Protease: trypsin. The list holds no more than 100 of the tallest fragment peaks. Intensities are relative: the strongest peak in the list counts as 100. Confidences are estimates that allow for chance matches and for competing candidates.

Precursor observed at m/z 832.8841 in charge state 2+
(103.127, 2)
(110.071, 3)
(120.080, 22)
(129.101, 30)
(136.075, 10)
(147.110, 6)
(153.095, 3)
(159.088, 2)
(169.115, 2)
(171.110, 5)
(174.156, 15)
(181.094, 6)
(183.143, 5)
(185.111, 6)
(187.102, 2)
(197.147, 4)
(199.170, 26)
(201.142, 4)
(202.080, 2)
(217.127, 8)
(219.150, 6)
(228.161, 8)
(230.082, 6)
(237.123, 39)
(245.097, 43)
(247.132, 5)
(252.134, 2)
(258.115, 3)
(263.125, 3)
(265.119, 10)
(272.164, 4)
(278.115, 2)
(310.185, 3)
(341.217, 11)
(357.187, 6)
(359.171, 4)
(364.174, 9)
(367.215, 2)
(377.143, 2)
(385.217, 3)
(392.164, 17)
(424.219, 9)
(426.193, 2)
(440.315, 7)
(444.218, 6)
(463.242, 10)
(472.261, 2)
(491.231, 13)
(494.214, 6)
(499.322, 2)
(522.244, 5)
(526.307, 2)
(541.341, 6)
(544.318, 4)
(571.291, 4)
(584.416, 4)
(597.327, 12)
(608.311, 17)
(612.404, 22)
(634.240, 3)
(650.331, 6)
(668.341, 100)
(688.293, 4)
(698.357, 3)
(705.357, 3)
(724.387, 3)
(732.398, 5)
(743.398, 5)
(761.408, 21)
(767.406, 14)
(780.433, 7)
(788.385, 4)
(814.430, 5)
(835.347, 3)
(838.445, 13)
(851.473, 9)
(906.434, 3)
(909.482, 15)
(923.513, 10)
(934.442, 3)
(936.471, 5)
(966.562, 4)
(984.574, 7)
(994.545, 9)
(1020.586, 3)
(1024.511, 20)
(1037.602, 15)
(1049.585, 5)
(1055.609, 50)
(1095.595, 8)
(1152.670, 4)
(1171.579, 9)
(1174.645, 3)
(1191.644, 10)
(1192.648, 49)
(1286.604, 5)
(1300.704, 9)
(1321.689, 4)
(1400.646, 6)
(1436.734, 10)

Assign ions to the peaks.
120.080 = immonium F, 129.101 = y(1)-H2O, 136.075 = immonium Y, 147.110 = y(1), 237.123 = a(2), 265.119 = b(2), 278.115 = int. GGY, 359.171 = int. PFGG, 377.143 = int. NDF, 424.219 = y(4), 571.291 = y(5), 668.341 = y(6), 767.406 = y(7), 838.445 = y(8), 909.482 = y(9), 1024.511 = y(10), 1171.579 = y(11), 1286.604 = y(12), 1400.646 = y(13)

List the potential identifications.
1) TYNDFDAAVPFGGYK - 0.99